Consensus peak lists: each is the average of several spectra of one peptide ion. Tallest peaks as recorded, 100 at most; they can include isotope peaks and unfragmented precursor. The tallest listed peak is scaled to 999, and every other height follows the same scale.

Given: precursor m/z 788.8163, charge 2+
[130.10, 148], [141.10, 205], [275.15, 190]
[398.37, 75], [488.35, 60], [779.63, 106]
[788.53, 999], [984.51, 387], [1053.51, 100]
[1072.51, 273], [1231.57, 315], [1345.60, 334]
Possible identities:
1) C(+57.02)ANC(+57.02)STELEYDSK - high
Elemental formula: C62H97N17O27S2
Bond coverage: 3 of 12
Fragment assignments:
- y8, 984.51
- y10, 1231.57
- y11, 1345.60
- y1-NH3, 130.10
- y9-H2O, 1053.51
- b4-H2O, 488.35
- parent-H2O++, 779.63

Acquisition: Organism of origin: Zea mays. Fragmentation | HCD. Fragment tolerance: 0.5 m/z.